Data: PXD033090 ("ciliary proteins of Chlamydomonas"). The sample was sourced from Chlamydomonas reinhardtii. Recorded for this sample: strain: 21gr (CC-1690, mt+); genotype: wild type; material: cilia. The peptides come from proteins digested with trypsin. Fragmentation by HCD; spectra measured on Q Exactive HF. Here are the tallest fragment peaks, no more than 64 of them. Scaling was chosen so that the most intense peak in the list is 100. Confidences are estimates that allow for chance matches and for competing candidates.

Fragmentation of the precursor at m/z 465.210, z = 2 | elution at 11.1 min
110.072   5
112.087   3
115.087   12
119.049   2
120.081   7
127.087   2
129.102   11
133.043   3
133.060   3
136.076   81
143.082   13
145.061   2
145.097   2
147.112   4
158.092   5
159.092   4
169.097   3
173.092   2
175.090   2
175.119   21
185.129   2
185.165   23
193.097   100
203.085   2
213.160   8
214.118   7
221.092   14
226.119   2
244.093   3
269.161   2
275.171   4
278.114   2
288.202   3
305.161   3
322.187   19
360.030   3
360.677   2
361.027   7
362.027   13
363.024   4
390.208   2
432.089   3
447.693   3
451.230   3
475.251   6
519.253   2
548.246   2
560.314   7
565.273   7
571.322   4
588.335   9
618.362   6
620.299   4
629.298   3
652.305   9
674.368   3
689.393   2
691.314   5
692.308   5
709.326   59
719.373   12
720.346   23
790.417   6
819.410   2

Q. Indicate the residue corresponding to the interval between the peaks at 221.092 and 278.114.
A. Between the peaks lies a gap of 57.022, matching glycine (G), for which the residue mass is 57.021.

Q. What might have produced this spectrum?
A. GYGSNEFR, 99%

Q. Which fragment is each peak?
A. [(112.09, "immonium R-NH3"), (120.08, "immonium F"), (136.08, "immonium Y"), (145.06, "int(GS)"), (158.09, "y1-NH3"), (175.12, "y1"), (193.10, "a2"), (221.09, "b2"), (244.09, "int(NE)"), (278.11, "b3"), (305.16, "y2-NH3"), (322.19, "y2"), (451.23, "y3"), (548.25, "y4-NH3"), (565.27, "y4"), (652.31, "y5"), (691.31, "y6-H2O"), (709.33, "y6")]

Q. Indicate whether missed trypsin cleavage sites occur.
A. None were missed.

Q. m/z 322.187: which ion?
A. Ion y2 is the peak at m/z 322.187: the last 2 residues (FR), charge 1+.